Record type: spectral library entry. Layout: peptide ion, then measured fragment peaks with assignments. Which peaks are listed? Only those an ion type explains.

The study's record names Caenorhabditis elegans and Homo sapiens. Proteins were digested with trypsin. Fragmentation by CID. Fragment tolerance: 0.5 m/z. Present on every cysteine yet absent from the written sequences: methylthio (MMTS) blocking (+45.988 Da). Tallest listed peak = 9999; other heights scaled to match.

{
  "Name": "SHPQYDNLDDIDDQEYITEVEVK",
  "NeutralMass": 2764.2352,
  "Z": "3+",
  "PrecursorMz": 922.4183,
  "ions": {"478.44": [3425, "b8²⁺"],"704.13": [6376, "y6"],"734.44": [2636, "y12²⁺"],"764.93": [2631, "b13²⁺"],"817.57": [4522, "y7"],"828.86": [4012, "b14²⁺"],"893.82": [9999, "b15²⁺ or y22³⁺"],"975.15": [2817, "b16²⁺"],"980.65": [6044, "y8"],"981.65": [2434, "y8 iso1"],"1031.79": [4547, "b17²⁺"],"1082.30": [3138, "b18²⁺"]}
}
Probability: 0.99